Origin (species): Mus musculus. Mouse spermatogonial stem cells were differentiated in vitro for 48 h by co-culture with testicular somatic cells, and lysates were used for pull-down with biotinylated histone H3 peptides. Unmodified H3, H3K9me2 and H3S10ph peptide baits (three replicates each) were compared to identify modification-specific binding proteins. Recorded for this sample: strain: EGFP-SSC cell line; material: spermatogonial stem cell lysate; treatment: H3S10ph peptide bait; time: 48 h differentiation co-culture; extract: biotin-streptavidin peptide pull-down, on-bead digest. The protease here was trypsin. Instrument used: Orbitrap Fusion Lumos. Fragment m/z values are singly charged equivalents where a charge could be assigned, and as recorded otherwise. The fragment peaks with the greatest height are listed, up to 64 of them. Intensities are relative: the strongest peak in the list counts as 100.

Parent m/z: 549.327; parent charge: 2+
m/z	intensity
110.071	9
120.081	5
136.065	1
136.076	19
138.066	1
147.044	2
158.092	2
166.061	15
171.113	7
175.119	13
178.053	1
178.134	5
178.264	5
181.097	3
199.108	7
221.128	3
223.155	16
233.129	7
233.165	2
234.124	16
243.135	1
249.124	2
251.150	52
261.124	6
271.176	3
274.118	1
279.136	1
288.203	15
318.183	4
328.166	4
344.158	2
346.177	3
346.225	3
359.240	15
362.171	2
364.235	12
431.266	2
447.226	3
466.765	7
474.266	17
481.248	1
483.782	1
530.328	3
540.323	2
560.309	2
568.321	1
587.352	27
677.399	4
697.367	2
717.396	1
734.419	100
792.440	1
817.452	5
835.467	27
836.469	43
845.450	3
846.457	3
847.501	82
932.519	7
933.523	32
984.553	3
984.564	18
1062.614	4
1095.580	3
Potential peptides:
- LHLGFIEIR	high
Modifications: none
Calculated mass: 1096.6393 Da
Backbone bonds with an ion: 7 of 8
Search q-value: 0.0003
Protein: Putative RNA-binding protein Luc7-like 2 (Luc7l2, Q7TNC4)
Location: 214-222
Measured neutral mass: 1096.639 Da
Order taken from the database: I6-E7
Ions assigned:
| m/z | ion |
|---|---|
| 734.419 | y6 |
| 847.501 | y7 |
| 251.150 | b2 |
| 984.564 | y8 |
| 223.155 | a2 |
| 288.203 | y2 |
| 175.119 | y1 |
| 364.235 | b3 |
| 110.071 | imm(H) |
| 171.113 | int LG |
| 120.081 | imm(F) |
| 677.399 | y5 |
| 318.183 | int LGF |
| 447.226 | int GFIE |
| 346.225 | b3-H2O |
| 530.328 | y4 |
| 271.176 | y2-NH3 |
| 158.092 | y1-NH3 |
| 540.323 | prec-H2O 2+ |
| 431.266 | int LGFI |
| 792.440 | b7-H2O |
| 243.135 | int IE |
| 483.782 | y8-H2O 2+ |
| 717.396 | y6-NH3 |
| 568.321 | b5 |